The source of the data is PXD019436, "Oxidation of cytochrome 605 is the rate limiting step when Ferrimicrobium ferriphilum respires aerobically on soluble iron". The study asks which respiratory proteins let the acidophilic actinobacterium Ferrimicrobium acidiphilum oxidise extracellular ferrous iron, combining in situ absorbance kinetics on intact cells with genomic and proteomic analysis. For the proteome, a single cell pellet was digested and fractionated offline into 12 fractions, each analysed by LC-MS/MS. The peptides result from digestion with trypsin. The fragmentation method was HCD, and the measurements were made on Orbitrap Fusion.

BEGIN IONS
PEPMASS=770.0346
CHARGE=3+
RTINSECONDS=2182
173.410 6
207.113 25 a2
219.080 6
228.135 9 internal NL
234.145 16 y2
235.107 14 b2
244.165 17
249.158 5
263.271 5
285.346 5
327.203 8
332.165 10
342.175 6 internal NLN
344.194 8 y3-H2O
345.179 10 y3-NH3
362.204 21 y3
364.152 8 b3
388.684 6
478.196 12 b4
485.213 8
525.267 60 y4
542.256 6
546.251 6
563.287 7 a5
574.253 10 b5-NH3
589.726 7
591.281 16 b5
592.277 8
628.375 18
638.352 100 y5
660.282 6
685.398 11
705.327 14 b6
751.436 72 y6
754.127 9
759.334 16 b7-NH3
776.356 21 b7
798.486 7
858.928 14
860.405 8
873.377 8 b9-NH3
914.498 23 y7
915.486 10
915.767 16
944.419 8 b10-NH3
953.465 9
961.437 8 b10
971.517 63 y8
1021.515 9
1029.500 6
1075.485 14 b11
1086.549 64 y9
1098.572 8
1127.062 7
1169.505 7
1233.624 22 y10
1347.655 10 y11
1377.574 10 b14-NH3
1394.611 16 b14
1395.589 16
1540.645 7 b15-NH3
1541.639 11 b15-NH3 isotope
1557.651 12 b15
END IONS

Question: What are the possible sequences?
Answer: AYENLNAGGANFDGYILYQSK [near certain]

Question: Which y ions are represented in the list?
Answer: y2, y3, y4, y5, y6, y7, y8, y9, y10 and y11.

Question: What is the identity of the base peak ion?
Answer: The signal at m/z 638.352 corresponds to y5, namely the last 5 residues (LYQSK), charge 1+.